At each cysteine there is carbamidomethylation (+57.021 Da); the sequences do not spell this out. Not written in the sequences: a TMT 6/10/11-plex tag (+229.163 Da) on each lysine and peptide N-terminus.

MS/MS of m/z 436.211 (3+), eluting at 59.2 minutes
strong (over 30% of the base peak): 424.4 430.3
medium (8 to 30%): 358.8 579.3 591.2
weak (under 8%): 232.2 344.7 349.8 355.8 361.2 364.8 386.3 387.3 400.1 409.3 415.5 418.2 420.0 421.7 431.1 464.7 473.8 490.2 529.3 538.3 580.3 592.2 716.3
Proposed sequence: FSDHTEEGR (prob. 99%)
PTMs: only the fixed ones
Molecular formula: C52[13C]4H84N15[15N]O20
Monoisotopic mass: 1305.6152 Da
Backbone bonds with an ion: 5 of 8
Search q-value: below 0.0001
Source protein: Flavin-containing monooxygenase 3 (Fmo3, Q9EQ76)
Species: Rattus norvegicus
Measured neutral mass: 1305.611 Da
Order not shown by the fragments: F1-D3, G8-R9
Explained peaks: 232.2: y2+, 361.2: y3+, 490.2: y4+, 591.2: y5+, 364.8: y6++, 579.3: b3+, 716.3: b4+, 358.8: b4++, 409.3: b5++, 538.3: b7++, 355.8: y6-H2O++, 529.3: b7-H2O++, 430.3: prec-H2O+++, 580.3: b3+ iso1, 592.2: y5+ iso1

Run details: The material is from Rattus norvegicus. Sample details: strain: Han Wistar (RjHan:WI); time: 12 weeks on diet; diet: CDAA and CSAA animals mixed in one TMT plex. Protein digestion was performed with trypsin. Run on Orbitrap Fusion Lumos, fragmented with CID. Fragment tolerance: 0.5 m/z.